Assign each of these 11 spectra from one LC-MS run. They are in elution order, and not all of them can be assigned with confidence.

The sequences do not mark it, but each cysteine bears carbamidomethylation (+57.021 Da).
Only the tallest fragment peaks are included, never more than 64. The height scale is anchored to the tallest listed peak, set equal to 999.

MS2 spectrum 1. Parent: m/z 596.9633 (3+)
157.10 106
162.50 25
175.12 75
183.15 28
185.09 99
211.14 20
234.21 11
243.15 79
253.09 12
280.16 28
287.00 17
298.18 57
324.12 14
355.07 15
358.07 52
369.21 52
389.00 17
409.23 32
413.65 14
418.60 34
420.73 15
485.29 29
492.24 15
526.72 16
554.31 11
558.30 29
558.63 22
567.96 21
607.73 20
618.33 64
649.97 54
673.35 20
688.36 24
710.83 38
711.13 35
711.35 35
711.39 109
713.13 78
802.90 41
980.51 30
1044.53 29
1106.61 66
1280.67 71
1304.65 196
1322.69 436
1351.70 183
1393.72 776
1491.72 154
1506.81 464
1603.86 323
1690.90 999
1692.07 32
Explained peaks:
ion	m/z
y1 +R	175.12
y4 +PGR	485.29
y4++	243.15
y6 +PE	711.39
y12++	710.83
y14++ +LA	802.90
b2 +SP	185.09
b3 +L	298.18
b4 +A	369.21
y10-H3PO4	1106.61
y11-H3PO4++	618.33
y12-H3PO4	1322.69
y13-H3PO4	1393.72
y14-H3PO4	1506.81
y15-H3PO4	1603.86
b3-H2O	280.16
b10-H3PO4	980.51
a2	157.10
internal PL-CO	183.15
internal PL	211.14
Candidates, best first:
1) SPLASEGRLS(ph)PEPGRR: 98%
Mods: phosphorylation on S10
Theoretical neutral mass: 1787.8680 Da
Bonds covered: 6 of 15

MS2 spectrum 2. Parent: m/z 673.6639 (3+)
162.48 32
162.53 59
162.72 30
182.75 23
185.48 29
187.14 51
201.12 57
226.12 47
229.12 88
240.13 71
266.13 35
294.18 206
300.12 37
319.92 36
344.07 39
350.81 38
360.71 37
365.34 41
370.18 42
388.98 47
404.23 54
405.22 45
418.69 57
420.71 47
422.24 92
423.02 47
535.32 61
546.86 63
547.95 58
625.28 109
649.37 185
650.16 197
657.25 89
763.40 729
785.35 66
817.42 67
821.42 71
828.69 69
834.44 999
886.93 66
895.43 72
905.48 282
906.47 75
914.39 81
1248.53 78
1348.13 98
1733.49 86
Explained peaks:
ion	m/z
y2 +FK	294.18
y3 +Q	422.24
y4 +I	535.32
y5 +N	649.37
y6 +N	763.40
y7 +A	834.44
y8 +A	905.48
b2 +VE	229.12
y3-H2O	404.23
y3-NH3	405.22
y7-NH3	817.42
y17-H2O++	886.93
a2	201.12
internal PQ	226.12
Candidates, best first:
1) VEKPQGSGDDTAANNIQFK: 90%
Mods: none
Theoretical neutral mass: 2017.9705 Da
Bonds covered: 8 of 18

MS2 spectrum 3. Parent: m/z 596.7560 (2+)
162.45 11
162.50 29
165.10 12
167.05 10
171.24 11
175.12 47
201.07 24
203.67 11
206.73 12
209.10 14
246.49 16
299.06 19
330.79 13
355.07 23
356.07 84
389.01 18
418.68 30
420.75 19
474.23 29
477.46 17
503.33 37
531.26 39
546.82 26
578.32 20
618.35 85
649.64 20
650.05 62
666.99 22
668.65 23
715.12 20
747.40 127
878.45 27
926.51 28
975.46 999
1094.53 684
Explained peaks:
ion	m/z
y1 +R	175.12
y4 +VTK	503.33
y5 +D	618.35
y6 +E	747.40
y7 +M	878.45
y8-H3PO4++	474.23
Candidates, best first:
1) FS(ph)MEDVTKR: 90%
Mods: phosphorylation on S2
Theoretical neutral mass: 1191.4995 Da
Bonds covered: 5 of 8

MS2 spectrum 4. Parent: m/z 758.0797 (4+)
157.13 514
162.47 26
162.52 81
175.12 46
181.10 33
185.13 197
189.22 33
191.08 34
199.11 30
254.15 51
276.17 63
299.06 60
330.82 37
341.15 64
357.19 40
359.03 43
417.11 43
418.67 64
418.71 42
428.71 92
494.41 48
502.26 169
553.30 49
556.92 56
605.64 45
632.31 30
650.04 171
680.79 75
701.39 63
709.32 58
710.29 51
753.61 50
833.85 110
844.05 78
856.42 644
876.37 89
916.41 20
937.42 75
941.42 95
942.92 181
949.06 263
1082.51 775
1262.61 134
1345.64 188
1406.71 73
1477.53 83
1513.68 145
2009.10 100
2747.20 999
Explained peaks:
ion	m/z
y1 +R	175.12
y2 +T	276.17
y4 +PE	502.26
y7 +PQE	856.42
y7++	428.71
y9 +PE	1082.51
y11++ +PT(ph)	680.79
y23+++	949.06
b2 +AL	185.13
y11-H3PO4	1262.61
y16-NH3++	937.42
y23-H3PO4	2747.20
b3-H3PO4	254.15
a2	157.13
internal TP-H2O	181.10
internal TP	199.11
Candidates, best first:
1) ALS(ph)MYQEHVETAKTPT(ph)PEPQEPETR: 35%
2) ALSMYQEHVETAKT(ph)PT(ph)PEPQEPETR: 25%
3) ALSMYQEHVET(ph)AKTPT(ph)PEPQEPETR: 15%
4) ALSMY(ph)QEHVETAKTPT(ph)PEPQEPETR: 10%
The fragments leave the site open.

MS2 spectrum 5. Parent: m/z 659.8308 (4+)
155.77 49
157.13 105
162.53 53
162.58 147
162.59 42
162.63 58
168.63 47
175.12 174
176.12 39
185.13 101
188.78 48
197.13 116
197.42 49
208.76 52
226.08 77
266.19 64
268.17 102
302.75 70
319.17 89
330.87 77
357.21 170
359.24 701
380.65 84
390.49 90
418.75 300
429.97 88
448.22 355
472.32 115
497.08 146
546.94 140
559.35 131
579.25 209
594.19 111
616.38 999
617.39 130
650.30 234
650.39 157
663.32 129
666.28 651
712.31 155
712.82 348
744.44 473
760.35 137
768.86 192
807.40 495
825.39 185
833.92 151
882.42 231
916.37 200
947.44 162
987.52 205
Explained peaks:
ion	m/z
y1 +R	175.12
y3 +AL	359.24
y4 +I	472.32
y5 +S	559.35
y6 +G	616.38
y7 +Q	744.44
y9 +NE	987.52
b3 +KLD	357.21
b12++	712.31
b13++ +L	768.86
b14++ +L	825.39
b15++ +N	882.42
b12-H3PO4++	663.32
b13-NH3++	760.35
internal IA-CO	157.13
internal IA	185.13
Candidates, best first:
1) KLDPTQS(ph)SSRENLLNEQGSIALR: 35%
2) KLDPTQSS(ph)SRENLLNEQGSIALR: 20%
3) KLDPT(ph)QSSSRENLLNEQGSIALR: 20%
4) KLDPTQSSS(ph)RENLLNEQGSIALR: 20%
The fragments leave the site open.

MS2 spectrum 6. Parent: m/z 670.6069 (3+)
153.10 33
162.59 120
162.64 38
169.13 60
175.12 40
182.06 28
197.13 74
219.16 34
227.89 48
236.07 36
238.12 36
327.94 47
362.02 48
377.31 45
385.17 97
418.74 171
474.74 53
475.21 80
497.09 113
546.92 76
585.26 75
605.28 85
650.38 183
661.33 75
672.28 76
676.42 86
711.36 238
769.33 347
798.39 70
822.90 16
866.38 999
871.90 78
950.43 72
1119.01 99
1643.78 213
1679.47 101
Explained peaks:
ion	m/z
y1 +R	175.12
y5	672.28
y6 +P	769.33
y6++	385.17
y7 +P	866.38
y8-H3PO4++	475.21
b3-H3PO4	238.12
b8-H3PO4	711.36
Candidates, best first:
1) T(ph)PGSTAITPGT(ph)PPSYSCR: 40%
2) TPGSTAIT(ph)PGT(ph)PPSYSCR: 35%
3) TPGS(ph)TAITPGT(ph)PPSYSCR: 10%
4) TPGST(ph)AITPGT(ph)PPSYSCR: 5%
The fragments leave the site open.

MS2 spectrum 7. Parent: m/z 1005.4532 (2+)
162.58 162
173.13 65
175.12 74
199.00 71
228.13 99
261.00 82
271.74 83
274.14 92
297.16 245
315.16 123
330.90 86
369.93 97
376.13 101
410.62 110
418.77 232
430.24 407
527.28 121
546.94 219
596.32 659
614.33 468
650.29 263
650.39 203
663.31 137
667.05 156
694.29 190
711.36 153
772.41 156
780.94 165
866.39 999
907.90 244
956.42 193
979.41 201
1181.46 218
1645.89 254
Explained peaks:
ion	m/z
y1 +R	175.12
y4 +PSA	430.24
y6 +PS(ph)	694.29
y9 +GPM	979.41
y11 +SD	1181.46
b2 +IN	228.13
b3 +S	315.16
y6-H3PO4	596.32
b3-H2O	297.16
internal SVS	274.14
Candidates, best first:
1) INSVSSQLSDGPMPS(ph)PSAR: 85%
Mods: phosphorylation on S15
Theoretical neutral mass: 2008.8925 Da
Bonds covered: 7 of 18

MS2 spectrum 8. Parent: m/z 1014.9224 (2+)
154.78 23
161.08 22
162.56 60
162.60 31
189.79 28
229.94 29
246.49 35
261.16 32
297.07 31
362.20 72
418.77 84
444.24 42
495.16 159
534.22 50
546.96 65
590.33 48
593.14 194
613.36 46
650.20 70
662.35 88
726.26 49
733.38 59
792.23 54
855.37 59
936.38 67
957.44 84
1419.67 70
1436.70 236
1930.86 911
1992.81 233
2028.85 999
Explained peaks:
ion	m/z
y2 +NK	261.16
y3 +T	362.20
y6 +SNV	662.35
y7 +A	733.38
y14	1436.70
b4	593.14
y4-NH3	444.24
y14-NH3	1419.67
b4-H3PO4	495.16
b10-H3PO4++	534.22
Candidates, best first:
1) (ac)-MDHS(ph)PSTSSLMASNVTNK: 90%
Mods: acetylation on the N-terminus and phosphorylation on S4
Theoretical neutral mass: 2027.8330 Da
Bonds covered: 5 of 17

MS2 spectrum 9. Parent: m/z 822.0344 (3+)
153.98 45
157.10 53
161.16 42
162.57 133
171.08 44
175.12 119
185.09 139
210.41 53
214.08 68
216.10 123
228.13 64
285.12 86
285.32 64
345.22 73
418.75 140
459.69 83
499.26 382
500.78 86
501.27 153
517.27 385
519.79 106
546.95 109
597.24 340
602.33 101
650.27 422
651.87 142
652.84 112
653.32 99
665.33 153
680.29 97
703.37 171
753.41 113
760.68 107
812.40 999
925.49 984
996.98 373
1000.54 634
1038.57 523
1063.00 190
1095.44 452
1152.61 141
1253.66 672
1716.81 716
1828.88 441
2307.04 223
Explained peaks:
ion	m/z
y1 +R	175.12
y5	597.24
b7	665.33
b8 +F	812.40
b9 +L	925.49
b10 +L	1038.57
b10++	519.79
b11 +N	1152.61
b12 +T	1253.66
y5-H3PO4	499.26
y20-H3PO4++	1063.00
internal NT	216.10
internal LN	228.13
Candidates, best first:
1) VAAHTANFLLNTSSGTTT(ph)PASS(ph)R: 15%
2) VAAHTANFLLNTSSGTTT(ph)PAS(ph)SR: 15%
3) VAAHTANFLLNTSS(ph)GTTTPASS(ph)R: 10%
4) VAAHTANFLLNTSS(ph)GTTTPAS(ph)SR: 10%
The fragments leave the site open.

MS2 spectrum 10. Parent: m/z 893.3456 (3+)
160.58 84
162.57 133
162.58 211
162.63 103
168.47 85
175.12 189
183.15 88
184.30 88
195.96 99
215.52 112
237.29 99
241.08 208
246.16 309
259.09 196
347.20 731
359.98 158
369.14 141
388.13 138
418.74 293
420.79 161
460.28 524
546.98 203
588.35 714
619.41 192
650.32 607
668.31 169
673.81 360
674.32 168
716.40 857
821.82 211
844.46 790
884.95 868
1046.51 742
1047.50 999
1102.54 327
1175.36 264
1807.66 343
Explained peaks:
ion	m/z
y1 +R	175.12
y2 +A	246.16
y3 +T	347.20
y4 +L	460.28
y5 +Q	588.35
y6 +Q	716.40
y7 +Q	844.46
y9 +EE	1102.54
internal EEE	388.13
Candidates, best first:
1) DGFT(ph)DEEEEEGEEEEQQQLTAR: 90%
Mods: phosphorylation on T4
Theoretical neutral mass: 2677.0188 Da
Bonds covered: 8 of 21

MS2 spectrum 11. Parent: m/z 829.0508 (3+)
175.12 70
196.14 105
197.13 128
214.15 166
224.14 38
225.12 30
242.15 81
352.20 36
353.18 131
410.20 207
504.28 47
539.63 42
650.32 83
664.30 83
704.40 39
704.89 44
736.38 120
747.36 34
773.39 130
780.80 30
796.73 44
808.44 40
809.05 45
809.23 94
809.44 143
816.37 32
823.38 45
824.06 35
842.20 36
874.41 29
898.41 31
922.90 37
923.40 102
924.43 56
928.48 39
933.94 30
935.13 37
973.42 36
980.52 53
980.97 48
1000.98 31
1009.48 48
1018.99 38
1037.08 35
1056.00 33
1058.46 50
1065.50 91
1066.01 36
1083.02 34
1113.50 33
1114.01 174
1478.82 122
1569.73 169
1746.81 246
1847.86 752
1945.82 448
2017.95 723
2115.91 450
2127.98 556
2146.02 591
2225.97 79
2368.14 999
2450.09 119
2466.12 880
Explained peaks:
ion	m/z
y1 +R	175.12
y4 +SLE	504.28
y6 +NE	747.36
y11++	664.30
y13 +LE	1569.73
y15++ +CD	922.90
y16 +T	1945.82
y16++	973.42
y18 +GL	2115.91
y18++	1058.46
b2 +QI	242.15
y7-H3PO4	816.37
y13-H3PO4++	736.38
y15-H3PO4	1746.81
y16-H3PO4	1847.86
y16-H3PO4++	924.43
y17-H3PO4++	980.97
y18-H3PO4	2017.95
y18-H3PO4++	1009.48
y19-H3PO4	2146.02
y19-H2O	2225.97
y19-H2O++	1113.50
y19-NH3++	1114.01
b2-H2O	224.14
b2-NH3	225.12
b3-H2O	352.20
b3-NH3	353.18
b4-NH3	410.20
b8-H2O	898.41
a2	214.15
p-NH3+++	823.38
Candidates, best first:
1) QIQGLTCDLESLRGS(ph)NESLER: 80%
2) QIQGLTCDLES(ph)LRGSNESLER: 20%
The fragments leave the site open.

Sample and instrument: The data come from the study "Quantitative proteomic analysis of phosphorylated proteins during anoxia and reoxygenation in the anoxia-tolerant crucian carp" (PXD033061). Organism: Carassius carassius. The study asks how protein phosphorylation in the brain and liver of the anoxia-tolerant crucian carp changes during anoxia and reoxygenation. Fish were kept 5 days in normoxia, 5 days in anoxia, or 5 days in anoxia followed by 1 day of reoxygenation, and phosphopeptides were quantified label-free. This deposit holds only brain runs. Sample conditions: material: brain; extract: phosphopeptides (TiO2 enrichment). Digestion of the proteins employed trypsin. Recorded on Q Exactive.